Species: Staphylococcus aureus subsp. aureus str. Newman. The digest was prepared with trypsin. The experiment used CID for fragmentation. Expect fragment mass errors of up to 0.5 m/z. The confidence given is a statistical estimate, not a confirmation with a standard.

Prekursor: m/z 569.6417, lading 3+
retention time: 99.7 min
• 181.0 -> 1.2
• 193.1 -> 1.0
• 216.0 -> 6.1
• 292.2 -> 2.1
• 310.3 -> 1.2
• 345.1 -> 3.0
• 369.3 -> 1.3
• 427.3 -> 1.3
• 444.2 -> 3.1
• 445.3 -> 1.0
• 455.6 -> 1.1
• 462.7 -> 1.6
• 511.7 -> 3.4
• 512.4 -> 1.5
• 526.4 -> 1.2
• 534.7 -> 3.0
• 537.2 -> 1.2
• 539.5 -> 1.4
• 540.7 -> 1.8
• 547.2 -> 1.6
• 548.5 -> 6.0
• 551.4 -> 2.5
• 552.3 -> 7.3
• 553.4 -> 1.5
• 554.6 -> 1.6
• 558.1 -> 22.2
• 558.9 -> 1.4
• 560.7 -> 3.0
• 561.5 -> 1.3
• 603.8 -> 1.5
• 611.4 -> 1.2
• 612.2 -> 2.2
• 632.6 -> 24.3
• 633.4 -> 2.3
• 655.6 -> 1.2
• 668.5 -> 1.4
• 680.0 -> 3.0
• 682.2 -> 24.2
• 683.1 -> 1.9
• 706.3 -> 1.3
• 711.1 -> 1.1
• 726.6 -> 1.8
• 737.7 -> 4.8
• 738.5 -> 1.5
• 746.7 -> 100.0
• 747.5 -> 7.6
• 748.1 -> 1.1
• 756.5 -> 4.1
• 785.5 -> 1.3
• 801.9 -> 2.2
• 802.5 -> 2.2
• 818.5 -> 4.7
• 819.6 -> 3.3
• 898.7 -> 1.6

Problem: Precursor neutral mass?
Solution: The expression (m/z − 1.00728) × 3 evaluates to 1705.903 Da.

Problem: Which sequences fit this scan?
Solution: SQEVIQVWHAVGAFK[Label:13C(6)15N(2)]
P(correct): 99%

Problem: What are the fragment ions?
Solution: 511.7 = y9²⁺; 632.6 = y11²⁺; 682.2 = y12²⁺; 746.7 = y13²⁺; 216.0 = b2; 345.1 = b3; 444.2 = b4; 445.3 = b4 13C